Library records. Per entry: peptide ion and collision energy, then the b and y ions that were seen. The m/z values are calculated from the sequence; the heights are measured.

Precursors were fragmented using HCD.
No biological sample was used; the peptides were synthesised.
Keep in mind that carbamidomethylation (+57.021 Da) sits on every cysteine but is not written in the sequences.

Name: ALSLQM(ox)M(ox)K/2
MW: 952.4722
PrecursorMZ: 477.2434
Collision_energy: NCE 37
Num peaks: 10
147.113 12 y1
185.128 100 b2
272.160 21 b3
285.125 2 y4++
294.148 49 y2
341.667 6 y5++
441.184 50 y3
569.242 33 y4
682.326 23 y5
769.358 56 y6

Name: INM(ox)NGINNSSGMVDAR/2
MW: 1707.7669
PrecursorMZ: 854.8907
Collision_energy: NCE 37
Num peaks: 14
175.119 21 y1
228.134 15 b2
246.156 100 y2
361.183 16 y3
375.170 9 b3
460.251 7 y4
648.313 15 y6
735.345 23 y7
822.377 18 y8
936.420 20 y9
1050.463 52 y10
1163.547 7 y11
1220.569 16 y12
1334.612 12 y13

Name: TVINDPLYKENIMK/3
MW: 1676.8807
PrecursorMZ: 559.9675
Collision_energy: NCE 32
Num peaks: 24
147.113 18 y1
201.123 49 b2
278.153 19 y2
314.207 3 b3
391.237 2 y3
463.244 2 y7++
505.280 7 y4
519.786 3 y8++
543.277 2 b5
568.313 100 y9++
587.311 2 b10++
625.826 18 y10++
634.323 12 y5
640.330 1 b6
682.848 34 y11++
739.390 61 y12++
753.414 1 b7
762.418 15 y6
788.924 4 y13++
925.481 24 y7
1038.565 7 y8
1135.618 27 y9
1250.645 9 y10
1364.688 2 y11

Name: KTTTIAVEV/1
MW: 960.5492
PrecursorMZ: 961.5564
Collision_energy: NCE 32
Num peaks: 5
432.245 27 b4
545.329 89 b5
616.366 84 b6
715.435 100 b7
844.477 61 b8

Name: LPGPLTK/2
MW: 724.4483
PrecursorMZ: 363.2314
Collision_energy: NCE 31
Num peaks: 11
147.113 11 y1
211.144 5 b2
229.652 3 y4++
248.160 12 y2
268.166 2 b3
306.689 100 y6++
361.245 2 y3
365.218 8 b4
458.297 19 y4
515.319 41 y5
612.372 57 y6

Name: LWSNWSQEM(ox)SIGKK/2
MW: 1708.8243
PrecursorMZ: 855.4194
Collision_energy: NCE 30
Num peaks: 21
147.113 22 y1
275.208 13 y2
300.171 100 b2
332.229 54 y3
387.203 16 b3
445.313 15 y4
501.246 16 b4
532.345 26 y5
605.300 5 y10++
662.322 13 y11++
679.381 15 y6
687.325 18 b5
705.838 74 y12++
798.877 27 y13++
808.423 22 y7
902.416 3 b7
936.482 18 y8
1023.514 98 y9
1209.593 29 y10
1323.636 16 y11
1410.668 59 y12

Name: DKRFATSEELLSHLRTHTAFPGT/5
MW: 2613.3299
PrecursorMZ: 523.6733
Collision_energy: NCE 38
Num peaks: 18
120.066 100 y1
274.140 21 y3
360.195 16 b6++
400.230 17 b3
468.233 21 b8++
532.754 56 b9++
547.299 10 b4
589.296 28 b10++
595.320 15 b15+++
618.336 25 b5
674.689 24 b17+++
689.354 10 b12++
708.371 12 b18+++
719.383 15 b6
732.050 11 b19+++
806.416 10 b7
935.458 15 b8
1064.501 23 b9